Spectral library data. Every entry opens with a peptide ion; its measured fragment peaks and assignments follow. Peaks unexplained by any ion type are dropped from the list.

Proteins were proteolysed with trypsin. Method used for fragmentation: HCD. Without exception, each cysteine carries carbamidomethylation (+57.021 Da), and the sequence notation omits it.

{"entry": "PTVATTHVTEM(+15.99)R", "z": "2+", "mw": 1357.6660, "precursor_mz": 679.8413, "data": [[110.072, 58, "imm. H"], [171.113, 66, "a2"], [175.119, 39, "y1"], [181.097, 100, "b2-H2O"], [199.108, 91, "b2"], [201.125, 15, "internal TV"], [280.166, 65, "b3-H2O"], [298.176, 52, "b3"], [322.154, 36, "y2"], [341.218, 19, "a4"], [369.213, 30, "b4"], [452.249, 17, "b5-H2O"], [488.249, 31, "y4-CH4SO"], [495.737, 21, "y8++"], [552.244, 31, "y4"], [647.840, 62, "precursor-CH4SO++"], [651.314, 34, "y5"], [724.373, 56, "y6-CH4SO"], [788.374, 32, "y6"], [825.418, 56, "y7-CH4SO"], [926.465, 65, "y8-CH4SO"], [990.465, 24, "y8"], [1061.507, 25, "y9"]]}
Reliability: very strong, 99%

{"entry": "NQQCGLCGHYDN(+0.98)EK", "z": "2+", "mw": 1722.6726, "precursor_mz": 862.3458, "data": [[129.102, 40, "y1-H2O"], [130.086, 33, "y1-NH3"], [147.113, 57, "y1"], [226.083, 76, "b2-NH3"], [243.110, 82, "b2"], [258.145, 86, "y2-H2O"], [276.156, 100, "y2"], [354.142, 17, "b3-NH3"], [371.169, 20, "b3"], [391.183, 60, "y3"], [506.215, 43, "y4"], [668.269, 22, "y11-H2O++"], [669.264, 41, "y5"], [732.300, 20, "y12-H2O++"], [732.788, 28, "y12-NH3++"], [796.816, 27, "y13-NH3++"], [853.838, 23, "precursor-NH3++"], [918.348, 28, "b8"], [1023.388, 32, "y8"], [1193.499, 52, "y10"], [1335.521, 26, "y11-H2O"], [1353.528, 66, "y11"], [1448.510, 36, "b12"], [1464.562, 43, "y12-NH3"]]}
Reliability: very strong, 99%

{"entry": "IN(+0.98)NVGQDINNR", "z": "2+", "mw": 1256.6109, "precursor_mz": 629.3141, "data": [[87.056, 12, "imm. N"], [101.071, 9, "imm. Q"], [158.092, 8, "y1-NH3"], [175.119, 40, "y1"], [201.124, 7, "a2"], [229.119, 18, "b2"], [289.161, 7, "y2"], [315.165, 7, "a3"], [329.145, 20, "internal N(+0.98)NV"], [343.163, 28, "b3"], [386.173, 7, "y3-NH3"], [403.203, 12, "y3"], [414.235, 16, "a4"], [442.227, 9, "b4"], [516.290, 30, "y4"], [631.315, 22, "y5"], [759.378, 15, "y6"], [799.365, 8, "y7-NH3"], [816.397, 100, "y7"], [915.465, 28, "y8"], [1029.495, 8, "y9"], [1144.526, 19, "y10"]]}
Reliability: very strong, 98%

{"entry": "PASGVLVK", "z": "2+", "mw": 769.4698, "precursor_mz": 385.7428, "data": [[60.045, 5, "imm. S"], [70.066, 100, "imm. P"], [72.082, 28, "imm. V"], [84.081, 25, "imm. K-NH3"], [86.097, 45, "imm. L/I"], [129.103, 22, "y1-H2O"], [130.087, 18, "y1-NH3"], [141.102, 21, "a2"], [147.113, 25, "y1"], [169.097, 9, "b2"], [185.164, 3, "internal VL-CO"], [213.160, 2, "internal VL"], [216.098, 5, "internal ASG"], [244.129, 8, "internal SGV"], [246.181, 7, "y2"], [256.130, 2, "b3"], [313.151, 3, "b4"], [315.167, 5, "internal ASGV"], [357.213, 7, "internal SGVL"], [359.267, 3, "y3"], [412.219, 9, "b5"], [525.303, 5, "b6"], [602.392, 8, "y6"], [673.424, 11, "y7"]]}
Reliability: very strong, 99%

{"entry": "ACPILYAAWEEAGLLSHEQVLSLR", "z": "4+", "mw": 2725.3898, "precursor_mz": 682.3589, "data": [[201.124, 35, "internal LS"], [204.081, 17, "a2"], [211.144, 55, "internal PI"], [232.076, 68, "b2"], [316.129, 31, "internal WE"], [324.229, 63, "internal PIL"], [375.237, 30, "y3"], [488.323, 34, "y4"], [491.279, 38, "y8++"], [534.797, 75, "y9++"], [676.387, 76, "y12++"], [676.889, 82, "y12++ M+1"], [711.913, 93, "y13++"], [715.444, 35, "y6"], [776.431, 89, "y14++"], [840.955, 43, "y15++"], [844.490, 49, "y7"], [981.556, 52, "y8"], [1068.587, 100, "y9"], [1181.685, 43, "y10"], [1351.765, 41, "y12"]]}
Reliability: very strong, 99%